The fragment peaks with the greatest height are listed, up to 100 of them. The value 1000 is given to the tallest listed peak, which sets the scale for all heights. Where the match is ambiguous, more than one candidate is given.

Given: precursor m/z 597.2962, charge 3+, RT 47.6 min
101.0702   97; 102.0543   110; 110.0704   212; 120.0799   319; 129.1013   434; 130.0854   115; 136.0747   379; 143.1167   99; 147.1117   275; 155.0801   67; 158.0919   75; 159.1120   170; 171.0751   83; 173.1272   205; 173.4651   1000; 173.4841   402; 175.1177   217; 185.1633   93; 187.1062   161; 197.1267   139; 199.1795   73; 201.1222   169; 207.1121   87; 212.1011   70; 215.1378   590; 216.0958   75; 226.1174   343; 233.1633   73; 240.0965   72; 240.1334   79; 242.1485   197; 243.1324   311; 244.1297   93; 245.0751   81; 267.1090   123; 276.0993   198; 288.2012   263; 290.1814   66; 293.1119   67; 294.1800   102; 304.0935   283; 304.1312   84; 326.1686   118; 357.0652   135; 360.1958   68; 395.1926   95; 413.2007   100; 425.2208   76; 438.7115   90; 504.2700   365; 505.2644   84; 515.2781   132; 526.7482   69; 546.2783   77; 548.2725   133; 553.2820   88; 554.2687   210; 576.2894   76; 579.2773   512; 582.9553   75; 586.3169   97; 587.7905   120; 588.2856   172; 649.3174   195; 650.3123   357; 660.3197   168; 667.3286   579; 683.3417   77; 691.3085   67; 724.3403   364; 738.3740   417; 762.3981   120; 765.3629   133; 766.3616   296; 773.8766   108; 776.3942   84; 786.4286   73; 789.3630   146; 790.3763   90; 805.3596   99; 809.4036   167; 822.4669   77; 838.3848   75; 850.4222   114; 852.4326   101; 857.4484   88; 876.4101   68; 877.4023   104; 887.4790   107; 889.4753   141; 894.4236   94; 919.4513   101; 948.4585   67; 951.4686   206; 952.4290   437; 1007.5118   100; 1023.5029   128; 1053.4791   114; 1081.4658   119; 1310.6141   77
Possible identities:
  (carb)-SLVHEKDEAAYSEIR (85%)
Theoretical neutral mass: 1788.8642 Da; Stretches of unproven order: S1-L2, E5-K6, S12-E13
Marked peaks: y5 667.3286, y6 738.3740, immonium Y 136.0747, y4 504.2700, y12 2+ 724.3403, y5-NH3 650.3123, b2-H2O 226.1174, y2 288.2012, y1 175.1177, immonium H 110.0704, y5-H2O 649.3174, y7 809.4036, y13-NH3 2+ 765.3629, y9 1053.4791, immonium E 102.0543, y13 2+ 773.8766, b7 852.4326, b2 244.1297, y11 1310.6141, y1-NH3 158.0919, b9 2+ 526.7482, b6-H2O 2+ 360.1958

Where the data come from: The sample comes from Labeo rohita. Sample details: material: intestine tissue; treatment: vehicle (PBS injection); time: 48 hours post infection. Enzymatic digestion was performed using trypsin. Instrument and fragmentation method: Orbitrap Fusion, HCD.